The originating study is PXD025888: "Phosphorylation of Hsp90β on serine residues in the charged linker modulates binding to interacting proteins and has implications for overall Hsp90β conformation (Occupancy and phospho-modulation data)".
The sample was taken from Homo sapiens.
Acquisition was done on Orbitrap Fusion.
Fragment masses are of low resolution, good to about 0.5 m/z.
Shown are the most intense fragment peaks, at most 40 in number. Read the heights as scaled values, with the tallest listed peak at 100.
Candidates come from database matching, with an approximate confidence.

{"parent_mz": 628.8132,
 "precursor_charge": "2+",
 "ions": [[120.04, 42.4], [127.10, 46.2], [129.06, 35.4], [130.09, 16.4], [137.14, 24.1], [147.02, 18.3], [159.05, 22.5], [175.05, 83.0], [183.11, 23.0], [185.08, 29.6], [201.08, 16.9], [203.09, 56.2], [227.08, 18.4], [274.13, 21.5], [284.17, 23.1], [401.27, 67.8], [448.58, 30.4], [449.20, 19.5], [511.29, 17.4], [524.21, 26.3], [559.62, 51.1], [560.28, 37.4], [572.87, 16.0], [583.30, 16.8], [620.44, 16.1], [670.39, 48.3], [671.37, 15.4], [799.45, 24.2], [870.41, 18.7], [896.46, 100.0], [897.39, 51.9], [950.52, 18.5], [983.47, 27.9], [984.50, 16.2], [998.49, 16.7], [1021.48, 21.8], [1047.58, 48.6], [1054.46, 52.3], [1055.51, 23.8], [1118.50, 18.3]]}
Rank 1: AMASPESGLEVR[Label:13C(6)15N(4)]
Est. probability: 99%
Alternatives: nothing close
Modified residues: a heavy SILAC label on R12; Elemental formula: C45[13C]6H87N11[15N]4O19S; Calculated mass: 1255.6106 Da; Share of listed intensity explained: 49%; Cleavages seen: 7 of 11; Protein: Segment polarity protein dishevelled homolog DVL-3 (DVL3, Q92997); Taxon: Homo sapiens; Neutral mass: 1255.612 Da; Order not shown by the fragments: A1-M2, G8-E10, V11-R12
Explained peaks: a2 175.05; y1 or b2-18 185.08; b2 203.09; b3 274.13; y2 284.17; y8(2+) 448.58; y5 583.30; y6 670.39; y6 13C 671.37; y7 799.45; y8 896.46; y8 13C 897.39; y9 983.47; y9 13C 984.50; y10 1054.46; y10 13C 1055.51